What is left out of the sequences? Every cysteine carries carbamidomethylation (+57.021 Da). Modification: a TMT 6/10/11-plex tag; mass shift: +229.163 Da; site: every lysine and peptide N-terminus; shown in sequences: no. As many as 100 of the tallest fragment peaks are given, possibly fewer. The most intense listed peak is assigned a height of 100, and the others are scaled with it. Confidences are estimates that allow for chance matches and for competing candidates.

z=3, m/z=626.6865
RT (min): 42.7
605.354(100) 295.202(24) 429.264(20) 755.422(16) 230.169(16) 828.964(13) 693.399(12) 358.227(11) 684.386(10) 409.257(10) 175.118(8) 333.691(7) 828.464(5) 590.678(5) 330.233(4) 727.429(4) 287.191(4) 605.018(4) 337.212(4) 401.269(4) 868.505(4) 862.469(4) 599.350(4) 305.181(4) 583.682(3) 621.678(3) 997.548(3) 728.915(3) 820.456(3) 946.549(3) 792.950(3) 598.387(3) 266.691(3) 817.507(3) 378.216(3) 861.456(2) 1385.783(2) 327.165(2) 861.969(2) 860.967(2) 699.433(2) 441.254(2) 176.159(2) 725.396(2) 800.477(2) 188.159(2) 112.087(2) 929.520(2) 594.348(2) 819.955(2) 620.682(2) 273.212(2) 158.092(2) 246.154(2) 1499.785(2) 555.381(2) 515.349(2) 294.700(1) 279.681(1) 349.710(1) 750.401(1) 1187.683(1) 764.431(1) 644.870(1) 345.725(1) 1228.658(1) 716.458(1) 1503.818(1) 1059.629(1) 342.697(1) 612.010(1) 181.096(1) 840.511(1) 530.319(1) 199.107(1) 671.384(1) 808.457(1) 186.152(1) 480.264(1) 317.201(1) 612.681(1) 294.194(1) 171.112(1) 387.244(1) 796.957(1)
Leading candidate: GAAPTGAIETTM[Oxidation]KR
Est. probability: 0.99
Chemical formula: C74[13C]8H142N20[15N]2O25S
Precursor error: -3.7 ppm
Explained intensity: 62%
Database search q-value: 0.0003
Protein: T-cell-specific guanine nucleotide triphosphate-binding protein 1 (Tgtp1, Q62293)
Residues: 85-98
Organism: Mus musculus
Order not fixed by the main ion series: P4-G6, T10-M12
Matched peaks: 112.09 R-NH3 immonium, 158.09 y1-NH3, 175.12 y1, 230.17 whole tag, 266.69 y2++, 287.19 b1, 327.17 internal APTG, 330.23 a2, 358.23 b2, 401.27 a3, 409.26 y5-CH4SO++, 429.26 b3, 441.25 y5++, 515.35 y2-NH3, 605.35 parent-CH4SO+++, 620.68 parent-H2O+++, 684.39 b6, 693.40 y11-CH4SO++, 716.46 y4-CH4SO, 725.40 y11++, 727.43 a7, 755.42 b7, 817.51 y5-CH4SO, 840.51 a8, 868.51 b8, 946.55 y6-CH4SO, 997.55 b9, 1059.63 y7-CH4SO, 1187.68 y9-CH4SO, 1385.78 y11-CH4SO

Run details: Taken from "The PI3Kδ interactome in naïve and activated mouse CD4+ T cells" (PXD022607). Species: Mus musculus. Sample details: material: CD4+ T cell blasts; extract: streptavidin affinity purification; mixed: p110δ-AviTag vs control pull-down, unstimulated vs TCR-stimulated. Protein cleavage by trypsin. Spectra from Q Exactive Plus, fragmentation method HCD.